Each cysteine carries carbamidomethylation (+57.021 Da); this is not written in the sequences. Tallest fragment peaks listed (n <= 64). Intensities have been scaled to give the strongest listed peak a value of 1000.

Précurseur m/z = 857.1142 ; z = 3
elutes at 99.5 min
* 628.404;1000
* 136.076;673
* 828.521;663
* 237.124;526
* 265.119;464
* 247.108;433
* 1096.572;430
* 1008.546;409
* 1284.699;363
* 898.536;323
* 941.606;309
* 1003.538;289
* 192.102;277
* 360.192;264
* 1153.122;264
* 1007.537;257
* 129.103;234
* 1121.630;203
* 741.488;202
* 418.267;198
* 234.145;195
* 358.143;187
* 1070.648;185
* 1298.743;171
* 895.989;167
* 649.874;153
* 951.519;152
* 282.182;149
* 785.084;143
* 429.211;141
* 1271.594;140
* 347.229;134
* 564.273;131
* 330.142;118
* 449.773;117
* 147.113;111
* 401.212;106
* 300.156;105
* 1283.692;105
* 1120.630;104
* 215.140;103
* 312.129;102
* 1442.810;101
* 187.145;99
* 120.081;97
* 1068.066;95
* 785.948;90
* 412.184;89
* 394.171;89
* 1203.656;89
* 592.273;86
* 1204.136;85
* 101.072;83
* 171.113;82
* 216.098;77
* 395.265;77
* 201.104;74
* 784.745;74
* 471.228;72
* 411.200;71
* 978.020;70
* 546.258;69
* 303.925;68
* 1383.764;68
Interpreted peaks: 101.072 is immonium Q; 129.103 is y1-H2O; 136.076 is immonium Y; 147.113 is y1; 171.113 is internal-LG; 187.145 is internal-TL-CO; 215.140 is internal-TL; 216.098 is internal-SQ; 234.145 is y2; 237.124 is a2; 247.108 is b2-H2O; 265.119 is b2; 282.182 is internal-PIA; 300.156 is internal-LGE; 347.229 is y3; 358.143 is internal-PME; 360.192 is b3-H2O; 395.265 is internal-LPIA; 418.267 is y4; 471.228 is internal-PMEI; 546.258 is b5-H2O; 564.273 is b5; 628.404 is y6; 649.874 is y12++; 741.488 is y7; 785.948 is y15++; 828.521 is y8; 895.989 is y17++; 941.606 is y9; 1003.538 is y19++; 1068.066 is y20++; 1070.648 is y10; 1096.572 is y21++; 1153.122 is y22++; 1271.594 is b12; 1298.743 is y12
Top hit: YTLGESQGYKGSPMEISLPIALSK
Confidence in the match: 0.99
Mods: none
Molecular formula: C115H185N27O37S
Monoisotopic mass: 2568.3145 Da
Protein: Leukotriene A-4 hydrolase (Lta4h, P24527)
Location: 74-97
Organism: Mus musculus
Observed mass: 2568.321 Da
Residues the ladder does not order: Y1-T2, S6-Q7, G8-Y9, K10-S12, P13-M14, P19-I20

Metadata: Material from Mus musculus was analysed. Experimental condition: genotype: wild type; health: healthy. The protein sample was treated with trypsin for digestion. Instrument: Q Exactive HF-X (fragmentation by HCD).